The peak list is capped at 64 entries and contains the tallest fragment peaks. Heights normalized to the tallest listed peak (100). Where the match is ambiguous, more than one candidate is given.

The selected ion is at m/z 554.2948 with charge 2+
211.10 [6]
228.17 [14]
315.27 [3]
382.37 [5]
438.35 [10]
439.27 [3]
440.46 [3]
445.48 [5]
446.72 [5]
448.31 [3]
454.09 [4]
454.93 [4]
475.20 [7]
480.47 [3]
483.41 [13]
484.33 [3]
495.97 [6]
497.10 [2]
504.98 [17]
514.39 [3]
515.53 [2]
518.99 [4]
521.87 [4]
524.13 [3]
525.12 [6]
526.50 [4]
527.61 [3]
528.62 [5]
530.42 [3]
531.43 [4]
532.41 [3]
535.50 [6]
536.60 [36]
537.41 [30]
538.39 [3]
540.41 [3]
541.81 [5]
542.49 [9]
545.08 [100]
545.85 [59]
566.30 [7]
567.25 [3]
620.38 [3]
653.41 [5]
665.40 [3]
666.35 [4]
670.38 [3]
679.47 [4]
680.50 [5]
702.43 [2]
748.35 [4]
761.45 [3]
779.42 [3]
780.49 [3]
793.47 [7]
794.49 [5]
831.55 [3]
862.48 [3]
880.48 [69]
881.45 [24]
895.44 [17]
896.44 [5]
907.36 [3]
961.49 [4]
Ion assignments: [(448.31, "y4"), (620.38, "y6 +GD"), (895.44, "y9 +TSS"), (761.45, "b8"), (862.48, "b9 +T"), (961.49, "b10 +V"), (228.17, "y2-H2O"), (896.44, "y9 M+1")]
Peptide: LVTSSGDTTVK (0.65)

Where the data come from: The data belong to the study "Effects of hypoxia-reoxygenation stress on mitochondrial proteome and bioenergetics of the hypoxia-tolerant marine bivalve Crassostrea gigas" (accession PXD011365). Species sampled: Magallana gigas. Conditions of this sample: material: gill mitochondria; extract: phosphoprotein-enriched mitochondrial proteins. Peptides were produced with trypsin as the protease. Expect fragment mass errors of up to 0.5 m/z.